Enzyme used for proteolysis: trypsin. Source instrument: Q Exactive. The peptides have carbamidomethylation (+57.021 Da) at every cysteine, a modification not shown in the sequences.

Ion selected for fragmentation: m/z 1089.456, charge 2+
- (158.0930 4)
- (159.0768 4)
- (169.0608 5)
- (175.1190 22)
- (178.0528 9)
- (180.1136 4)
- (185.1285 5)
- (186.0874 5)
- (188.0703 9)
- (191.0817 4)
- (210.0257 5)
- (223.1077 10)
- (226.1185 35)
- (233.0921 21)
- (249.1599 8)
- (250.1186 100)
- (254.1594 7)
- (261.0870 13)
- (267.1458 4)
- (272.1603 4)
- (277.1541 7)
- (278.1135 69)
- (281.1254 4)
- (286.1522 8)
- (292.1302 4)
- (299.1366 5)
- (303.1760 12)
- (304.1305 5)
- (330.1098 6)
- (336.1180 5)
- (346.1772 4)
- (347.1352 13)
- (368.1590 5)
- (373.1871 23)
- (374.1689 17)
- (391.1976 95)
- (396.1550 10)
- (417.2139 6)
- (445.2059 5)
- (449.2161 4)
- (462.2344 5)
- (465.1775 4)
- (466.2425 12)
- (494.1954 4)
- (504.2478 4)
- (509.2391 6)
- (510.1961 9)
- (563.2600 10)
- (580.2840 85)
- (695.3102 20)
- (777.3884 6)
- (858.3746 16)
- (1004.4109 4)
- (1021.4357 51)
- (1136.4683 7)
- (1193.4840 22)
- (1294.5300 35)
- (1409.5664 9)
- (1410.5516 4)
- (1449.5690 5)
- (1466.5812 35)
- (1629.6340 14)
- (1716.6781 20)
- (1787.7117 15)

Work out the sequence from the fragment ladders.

Given a precursor m/z of 1089.456 and a charge of 2+, the neutral mass equals 2176.897 Da.

The y ions, taken from the C-terminus, build up from water plus a proton (19.018):
y1 175.1190: +156.1012 = R
y2 303.1760: +128.0570 = Q
y3 466.2425: +163.0665 = Y
y4 580.2840: +114.0415 = N
y5 695.3102: +115.0262 = D
y6 858.3746: +163.0644 = Y
y7 1021.4357: +163.0611 = Y
y8 1136.4683: +115.0326 = D
y9 1193.4840: +57.0157 = G
y10 1294.5300: +101.0460 = T
y11 1409.5664: +115.0364 = D
y12 1466.5812: +57.0148 = G
y13 1629.6340: +163.0528 = Y
y14 1716.6781: +87.0441 = S
y15 1787.7117: +71.0336 = A
Whole peptide (MH+) minus the last y ion: 390.19 = a gap (residues unknown)

We read the b series from the N-terminus, starting from a proton (1.007):
b2 278.1135: +277.1062 = a mass that would fit N + Y
b3 391.1976: +113.0841 = L/I
b4 462.2344: +71.0368 = A

Reading, N- to C-terminus: [277.1062]LASYGDTGDYYDNYQR (unresolved stretches are given as masses). Mass does not tell L from I, so L stands for either.

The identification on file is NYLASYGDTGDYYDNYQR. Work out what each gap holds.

NY weighs 277.106, for the gap of 277.1062.
The whole peptide comes to 2176.897 Da, against 2176.897 measured.

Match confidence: very high, 99%
Identified fragments:
mz,ion
158.0930,y1-NH3
159.0768,internal-AS
175.1190,y1
185.1285,internal-LA
249.1599,internal-YL-CO
250.1186,a2
261.0870,b2-NH3
272.1603,internal-LAS
277.1541,internal-YL
278.1135,b2
286.1522,y2-NH3
292.1302,internal-YQ
303.1760,y2
336.1180,internal-YGD
373.1871,b3-H2O
374.1689,b3-NH3
391.1976,b3
445.2059,b4-NH3
449.2161,y3-NH3
462.2344,b4
466.2425,y3
563.2600,y4-NH3
580.2840,y4
695.3102,y5
858.3746,y6
1004.4109,y7-NH3
1021.4357,y7
1136.4683,y8
1193.4840,y9
1294.5300,y10
1409.5664,y11
1466.5812,y12
1629.6340,y13
1716.6781,y14
1787.7117,y15